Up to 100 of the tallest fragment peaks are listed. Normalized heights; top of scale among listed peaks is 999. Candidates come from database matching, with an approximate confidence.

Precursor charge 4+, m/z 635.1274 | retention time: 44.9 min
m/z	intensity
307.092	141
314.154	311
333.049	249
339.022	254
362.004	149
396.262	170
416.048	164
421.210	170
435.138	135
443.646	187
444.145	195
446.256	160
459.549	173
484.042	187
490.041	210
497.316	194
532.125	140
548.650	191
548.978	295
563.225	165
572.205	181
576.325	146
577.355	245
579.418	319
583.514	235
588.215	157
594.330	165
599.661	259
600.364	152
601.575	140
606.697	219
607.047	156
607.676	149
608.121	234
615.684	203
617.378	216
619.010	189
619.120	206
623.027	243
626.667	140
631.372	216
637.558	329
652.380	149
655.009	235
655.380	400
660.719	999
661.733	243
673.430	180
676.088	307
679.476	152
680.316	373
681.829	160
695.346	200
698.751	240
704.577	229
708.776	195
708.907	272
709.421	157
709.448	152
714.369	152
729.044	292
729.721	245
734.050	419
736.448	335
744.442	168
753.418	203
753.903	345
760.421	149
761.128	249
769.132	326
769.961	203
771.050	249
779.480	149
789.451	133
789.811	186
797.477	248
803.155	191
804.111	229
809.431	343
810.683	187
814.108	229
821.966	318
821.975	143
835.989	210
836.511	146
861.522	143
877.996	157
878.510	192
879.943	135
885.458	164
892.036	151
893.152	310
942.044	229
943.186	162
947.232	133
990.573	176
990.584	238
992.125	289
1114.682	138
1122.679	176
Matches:
1) MTVLIPKLPQLHGVRIFGINKY	90%
Organism: Mus musculus; Measured neutral mass: 2536.480 Da; Order taken from the database: M1-T2, V3-I5, L8-P9, H12-F17, G18-Y22
Labelled peaks:
  314.15 b_3-H2O
  497.32 b_9^2
  594.33 y_5
  652.38 y_11^2
  655.38 b_6
  660.72 y_17^3
  708.91 y_12^2
  769.13 y_20^3
  878.00 y_15^2
  942.04 y_16^2
  990.58 y_17^2

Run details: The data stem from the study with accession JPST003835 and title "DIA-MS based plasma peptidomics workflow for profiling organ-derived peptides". Material from Mus musculus was analysed. Enzyme: none (no digestion step). Acquired on timsTOF HT.